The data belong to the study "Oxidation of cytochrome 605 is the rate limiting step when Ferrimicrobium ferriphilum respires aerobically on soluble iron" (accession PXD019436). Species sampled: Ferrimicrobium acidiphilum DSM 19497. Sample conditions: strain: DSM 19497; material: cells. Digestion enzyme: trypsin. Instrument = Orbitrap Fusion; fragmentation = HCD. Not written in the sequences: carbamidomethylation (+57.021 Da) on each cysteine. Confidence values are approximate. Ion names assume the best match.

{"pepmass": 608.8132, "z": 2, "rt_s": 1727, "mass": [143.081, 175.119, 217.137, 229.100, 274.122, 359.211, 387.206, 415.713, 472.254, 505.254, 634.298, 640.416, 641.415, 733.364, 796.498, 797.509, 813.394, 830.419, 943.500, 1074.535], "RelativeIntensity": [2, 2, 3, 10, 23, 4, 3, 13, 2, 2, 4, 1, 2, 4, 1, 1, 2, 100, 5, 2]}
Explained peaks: 175.119 is y1 +R, 505.254 is y4 +CVA, 634.298 is y5 +E, 733.364 is y6 +V, 830.419 is y7 +P, 415.713 is y7 2+, 943.500 is y8 +I, 472.254 is y8 2+, 1074.535 is y9 +M, 143.081 is b2 +AA, 274.122 is b3 +M, 387.206 is b4 +I, 813.394 is y7-NH3, 359.211 is a4
Assignment: AAMIPVECVAR
Probability: 0.99
PTMs: only the fixed ones
Monoisotopic mass: 1215.6104 Da
Precursor mass error: +1.2 ppm
Matched intensity: 90%
Cleavages seen: 7 of 10
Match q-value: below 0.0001
Protein's organism: Ferrimicrobium acidiphilum
Precursor neutral mass: 1215.612 Da